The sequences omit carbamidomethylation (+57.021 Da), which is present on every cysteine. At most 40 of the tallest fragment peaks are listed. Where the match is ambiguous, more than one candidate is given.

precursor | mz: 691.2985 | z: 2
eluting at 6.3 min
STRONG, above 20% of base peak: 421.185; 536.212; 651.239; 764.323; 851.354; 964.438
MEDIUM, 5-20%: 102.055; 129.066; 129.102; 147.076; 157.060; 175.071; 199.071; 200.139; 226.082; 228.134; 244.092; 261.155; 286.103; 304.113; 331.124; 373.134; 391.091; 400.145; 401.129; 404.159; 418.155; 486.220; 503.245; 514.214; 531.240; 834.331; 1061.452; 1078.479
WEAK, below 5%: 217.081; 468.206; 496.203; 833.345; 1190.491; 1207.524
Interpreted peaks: 102.055: imm. E, 129.102: y1-H2O+, 147.076: a2+, 157.060: b2-H2O+, 175.071: b2+, 199.071: internal SE-H2O, 200.139: internal NL-CO, 217.081: internal SE, 226.082: internal EN-H2O, 228.134: internal NL, 244.092: internal EN, 261.155: y2+, 286.103: b3-H2O+, 304.113: b3+, 331.124: internal SEN, 391.091: internal DDC, 400.145: b4-H2O+, 401.129: b4-NH3+, 404.159: y3-NH3+, 418.155: b4+, 421.185: y3+, 503.245: a5+, 514.214: b5-NH3+, 531.240: b5+, 536.212: y4+, 651.239: y5+, 764.323: y6+, 833.345: y7-H2O+, 834.331: y7-NH3+, 851.354: y7+, 964.438: y8+, 1061.452: y9-NH3+, 1078.479: y9+, 1190.491: y10-NH3+, 1207.524: y10+
Hits:
1. SSENLSLDDCNK, 0.99
Calculated monoisotopic mass: 1380.5827 Da | Intensity explained: 94% | Cleavages seen: 9 of 11 | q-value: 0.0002

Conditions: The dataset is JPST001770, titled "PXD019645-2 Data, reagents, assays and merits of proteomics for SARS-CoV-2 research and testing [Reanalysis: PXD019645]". Digestion of the proteins employed trypsin. Source instrument: Orbitrap Fusion Lumos.